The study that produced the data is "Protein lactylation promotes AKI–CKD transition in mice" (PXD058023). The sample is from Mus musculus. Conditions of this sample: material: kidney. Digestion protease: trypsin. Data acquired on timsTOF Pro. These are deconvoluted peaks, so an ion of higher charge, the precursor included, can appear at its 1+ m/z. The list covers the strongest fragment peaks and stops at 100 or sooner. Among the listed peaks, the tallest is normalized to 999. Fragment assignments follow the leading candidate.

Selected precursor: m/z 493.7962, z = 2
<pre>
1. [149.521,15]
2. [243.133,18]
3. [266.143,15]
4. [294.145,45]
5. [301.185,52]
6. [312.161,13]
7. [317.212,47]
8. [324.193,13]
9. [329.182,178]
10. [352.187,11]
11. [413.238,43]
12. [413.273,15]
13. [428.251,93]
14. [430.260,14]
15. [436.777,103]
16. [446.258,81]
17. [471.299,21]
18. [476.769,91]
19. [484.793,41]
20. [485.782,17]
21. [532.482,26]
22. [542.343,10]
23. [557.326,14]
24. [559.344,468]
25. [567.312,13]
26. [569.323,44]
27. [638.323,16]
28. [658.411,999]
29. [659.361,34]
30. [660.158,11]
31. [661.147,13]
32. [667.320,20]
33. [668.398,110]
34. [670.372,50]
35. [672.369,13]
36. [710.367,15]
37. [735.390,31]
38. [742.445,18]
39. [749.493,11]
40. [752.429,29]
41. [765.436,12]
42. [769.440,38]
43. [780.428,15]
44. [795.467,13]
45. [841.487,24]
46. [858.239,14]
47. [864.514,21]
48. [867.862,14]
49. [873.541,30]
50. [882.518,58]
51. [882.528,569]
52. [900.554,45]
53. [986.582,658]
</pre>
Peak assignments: y6 (658.411), p (986.582), y5 (559.344), b2 (329.182), y7++ (436.777), b3 (428.251), y4 (446.258), a2 (301.185), b5 (670.372), internal LEVA (413.238), p-H2O++ (484.793), b6 (769.440), b6-NH3 (752.429), internal LE (243.133), b2-NH3 (312.161)
Candidates: {"NK[+86.0368]VLEVAK": "90%"}
PTMs: hydroxyisobutyrylation on K2; Intensity explained: 65%; Bond coverage: 6 of 7; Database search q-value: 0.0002; Protein's organism: Mus musculus; Observed mass: 985.578 Da; Residues whose order the peaks leave open: A7-K8